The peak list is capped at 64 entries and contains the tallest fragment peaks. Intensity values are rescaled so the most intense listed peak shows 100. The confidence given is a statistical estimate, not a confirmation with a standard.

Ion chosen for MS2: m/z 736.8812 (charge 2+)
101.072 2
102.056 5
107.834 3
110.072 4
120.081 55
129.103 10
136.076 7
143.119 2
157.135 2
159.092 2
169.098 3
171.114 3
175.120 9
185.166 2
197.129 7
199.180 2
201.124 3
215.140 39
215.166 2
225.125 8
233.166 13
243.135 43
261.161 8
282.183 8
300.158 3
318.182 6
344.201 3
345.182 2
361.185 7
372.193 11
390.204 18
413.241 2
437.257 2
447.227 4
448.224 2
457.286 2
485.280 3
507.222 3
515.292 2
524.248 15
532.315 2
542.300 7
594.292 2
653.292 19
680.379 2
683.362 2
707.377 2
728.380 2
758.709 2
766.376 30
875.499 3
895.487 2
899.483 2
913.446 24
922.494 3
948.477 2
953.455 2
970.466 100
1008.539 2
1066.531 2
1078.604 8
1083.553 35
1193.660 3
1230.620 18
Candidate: ELFLGFLEYGER
Estimated confidence: very strong
Mods: none
Molecular formula: C70H101N15O20
Error: +8.9 ppm
Intensity explained: 83%
Backbone bonds with an ion: 9 of 11
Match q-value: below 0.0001
From protein: DNA gyrase subunit B (gyrB, Q72G57)
Protein positions: 607-618
Taxon: Nitratidesulfovibrio vulgaris
Measured neutral mass: 1471.748 Da
Order not shown by the fragments: E1-L2, G10-E11
Peak annotations: 102.06 -> a1+, 120.08 -> immonium F, 136.08 -> immonium Y, 143.12 -> internal-LG-CO, 171.11 -> internal-LG, 175.12 -> y1+, 215.14 -> a2+, 225.13 -> b2-H2O+, 233.17 -> internal-LF-CO, 243.14 -> b2+, 261.16 -> internal-LF, 318.18 -> internal-FLG, 361.19 -> y3+, 372.19 -> b3-H2O+, 390.20 -> b3+, 447.23 -> internal-GFLE, 448.22 -> y7-H2O++, 485.28 -> b4-H2O+, 507.22 -> y4-NH3+, 524.25 -> y4+, 542.30 -> b5-H2O+, 653.29 -> y5+, 707.38 -> b6+, 766.38 -> y6+, 913.45 -> y7+, 970.47 -> y8+, 1066.53 -> y9-NH3+, 1083.55 -> y9+, 1230.62 -> y10+

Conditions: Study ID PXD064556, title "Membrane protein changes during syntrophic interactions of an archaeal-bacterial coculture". The study's record names Nitratidesulfovibrio vulgaris str. Hildenborough and Methanococcus maripaludis S2. Sample conditions: material: whole cells; medium: CCMA medium, anaerobic, 37 °C; time: stationary phase. Protein digestion was performed with trypsin. Spectra from Orbitrap Exploris 480, fragmentation method HCD.